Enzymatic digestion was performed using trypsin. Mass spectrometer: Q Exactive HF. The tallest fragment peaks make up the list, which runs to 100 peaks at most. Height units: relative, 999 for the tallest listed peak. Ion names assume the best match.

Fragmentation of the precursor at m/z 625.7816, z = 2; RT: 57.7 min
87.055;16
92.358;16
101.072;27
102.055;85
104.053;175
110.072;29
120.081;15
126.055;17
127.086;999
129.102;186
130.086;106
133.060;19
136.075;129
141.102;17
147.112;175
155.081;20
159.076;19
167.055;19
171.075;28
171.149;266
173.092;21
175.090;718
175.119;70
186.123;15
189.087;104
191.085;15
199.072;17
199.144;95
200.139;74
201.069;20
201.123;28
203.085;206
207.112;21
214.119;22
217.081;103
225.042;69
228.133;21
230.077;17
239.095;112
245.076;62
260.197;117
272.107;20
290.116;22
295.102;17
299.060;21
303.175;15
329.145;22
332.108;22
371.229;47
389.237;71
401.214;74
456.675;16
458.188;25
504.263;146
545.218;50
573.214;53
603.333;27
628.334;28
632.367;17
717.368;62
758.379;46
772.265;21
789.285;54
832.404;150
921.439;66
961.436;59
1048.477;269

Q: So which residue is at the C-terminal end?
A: Residue: lysine (K).

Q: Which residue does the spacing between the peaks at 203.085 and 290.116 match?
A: The gap is 87.031, which matches serine (S), residue mass 87.032.

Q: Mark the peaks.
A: {"a2": 175.090, "y9": 1048.477, "b2": 203.085, "y1-H2O": 129.102, "y1": 147.112, "Imm-M": 104.053, "y7": 832.404, "y4": 504.263, "y2": 260.197, "y1-NH3": 130.086, "int SE-CO": 189.087, "int SE": 217.081, "Imm-E": 102.055, "y3": 389.237, "y6": 717.368, "int ED": 245.076, "y8": 961.436, "y3-H2O": 371.229, "y5": 603.333, "int EDNV": 458.188, "int NV": 214.119, "int SED": 332.108, "int DNV": 329.145, "b3": 290.116, "b3-H2O": 272.107, "int SE-H2O": 199.072, "int DN": 230.077, "Imm-N": 87.055, "int NV-CO": 186.123}

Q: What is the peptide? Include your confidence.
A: AMSEDNVDEIK
Match confidence: near certain

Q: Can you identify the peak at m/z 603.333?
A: The ion y5 gives the peak at m/z 603.333; it corresponds to the last 5 residues (VDEIK), charge 1+.